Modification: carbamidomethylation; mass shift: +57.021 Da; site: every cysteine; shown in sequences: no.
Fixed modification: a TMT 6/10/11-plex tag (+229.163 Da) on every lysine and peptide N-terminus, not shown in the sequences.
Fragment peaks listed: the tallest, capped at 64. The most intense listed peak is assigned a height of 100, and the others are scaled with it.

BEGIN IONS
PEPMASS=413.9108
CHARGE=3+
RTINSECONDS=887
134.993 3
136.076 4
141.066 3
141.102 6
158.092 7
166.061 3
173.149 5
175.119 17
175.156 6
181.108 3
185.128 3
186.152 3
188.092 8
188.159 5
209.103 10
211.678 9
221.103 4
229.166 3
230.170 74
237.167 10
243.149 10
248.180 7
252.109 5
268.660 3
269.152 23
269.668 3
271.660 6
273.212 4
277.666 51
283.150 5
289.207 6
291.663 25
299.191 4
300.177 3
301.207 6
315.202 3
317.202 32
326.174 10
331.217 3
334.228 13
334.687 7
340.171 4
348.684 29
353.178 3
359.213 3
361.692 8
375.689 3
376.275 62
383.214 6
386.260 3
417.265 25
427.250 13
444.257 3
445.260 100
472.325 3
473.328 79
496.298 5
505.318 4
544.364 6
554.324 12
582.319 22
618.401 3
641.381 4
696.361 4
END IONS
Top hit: SQHNAPK
Assignment confidence: 0.99
PTMs: only the fixed ones
Chemical formula: C48[13C]8H92N14[15N]2O15
Theoretical neutral mass: 1238.7137 Da
Bond coverage: 6 of 6
Organism: Mus musculus
Measured neutral mass: 1238.711 Da
Annotation:
whole tag: 230.17
y2^2: 237.17
int. HN: 252.11
b3-NH3^2: 283.15
a1: 289.21
b3^2: 291.66
b1: 317.20
b4-NH3^2: 340.17
b4^2: 348.68
b5-NH3^2: 375.69
y1: 376.28
a2: 417.27
b2-H2O: 427.25
b2: 445.26
y2: 473.33
y3: 544.36
a3: 554.32
b3: 582.32
y4-NH3: 641.38
b4: 696.36

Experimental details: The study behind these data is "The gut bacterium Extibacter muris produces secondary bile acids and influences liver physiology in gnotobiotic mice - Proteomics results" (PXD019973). The sample was obtained from Mus musculus. The sample: material: liver. Cleaved with trypsin. The spectra were recorded on Q Exactive HF.